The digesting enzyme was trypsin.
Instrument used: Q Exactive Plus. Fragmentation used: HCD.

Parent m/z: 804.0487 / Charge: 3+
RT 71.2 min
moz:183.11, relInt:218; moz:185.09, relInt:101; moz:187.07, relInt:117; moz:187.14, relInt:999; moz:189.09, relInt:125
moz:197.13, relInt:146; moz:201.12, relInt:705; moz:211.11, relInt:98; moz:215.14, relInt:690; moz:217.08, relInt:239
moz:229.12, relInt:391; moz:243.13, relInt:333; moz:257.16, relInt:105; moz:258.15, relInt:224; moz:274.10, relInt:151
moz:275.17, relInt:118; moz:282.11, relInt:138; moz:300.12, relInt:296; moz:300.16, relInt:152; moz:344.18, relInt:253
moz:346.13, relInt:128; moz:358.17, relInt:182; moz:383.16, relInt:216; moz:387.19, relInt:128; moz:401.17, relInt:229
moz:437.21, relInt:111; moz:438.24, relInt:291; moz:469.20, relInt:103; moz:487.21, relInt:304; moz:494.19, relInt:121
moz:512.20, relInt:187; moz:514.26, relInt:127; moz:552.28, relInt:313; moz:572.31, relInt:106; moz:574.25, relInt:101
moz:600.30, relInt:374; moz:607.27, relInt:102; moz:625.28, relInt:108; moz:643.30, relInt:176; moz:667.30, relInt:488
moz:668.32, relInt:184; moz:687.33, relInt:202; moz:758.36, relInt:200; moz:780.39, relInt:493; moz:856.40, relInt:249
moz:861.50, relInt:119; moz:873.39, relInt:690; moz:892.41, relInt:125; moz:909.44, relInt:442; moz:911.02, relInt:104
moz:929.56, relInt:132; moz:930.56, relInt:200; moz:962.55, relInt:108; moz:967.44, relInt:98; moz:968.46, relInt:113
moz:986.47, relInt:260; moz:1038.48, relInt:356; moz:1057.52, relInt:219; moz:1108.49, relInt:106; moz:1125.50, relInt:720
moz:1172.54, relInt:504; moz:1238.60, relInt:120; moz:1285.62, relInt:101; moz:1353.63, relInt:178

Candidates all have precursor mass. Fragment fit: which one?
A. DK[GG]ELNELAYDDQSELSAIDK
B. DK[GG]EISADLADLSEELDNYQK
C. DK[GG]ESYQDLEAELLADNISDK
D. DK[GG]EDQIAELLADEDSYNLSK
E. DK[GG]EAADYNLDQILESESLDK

Chosen: B (DK[GG]EISADLADLSEELDNYQK). b and y ions matched in the spectrum: 4 for A, 21 for B, 3 for C, 2 for D and 3 for E.

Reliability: 99%
Interpreted peaks:
- 183.11: internal IS-H2O
- 187.07: internal AD
- 189.09: internal SE-CO
- 201.12: internal IS
- 211.11: y3-NH3++
- 215.14: internal EI-CO
- 217.08: internal SE
- 229.12: internal DL
- 243.13: internal EI
- 257.16: y2-H2O
- 258.15: y2-NH3
- 274.10: internal SAD
- 275.17: y2
- 300.16: internal ADL
- 346.13: internal SEE
- 358.17: b2
- 387.19: internal ISAD
- 437.21: b7++
- 438.24: y3
- 469.20: b3-H2O
- 487.21: b3
- 552.28: y4
- 572.31: a4
- 600.30: b4
- 667.30: y5
- 687.33: b5
- 758.36: b6
- 780.39: y6
- 873.39: b7
- 892.41: y7-NH3
- 909.44: y7
- 968.46: b8-H2O
- 986.47: b8
- 1038.48: y8
- 1057.52: b9
- 1108.49: y9-NH3
- 1125.50: y9
- 1172.54: b10
- 1238.60: y10
- 1285.62: b11
- 1353.63: y11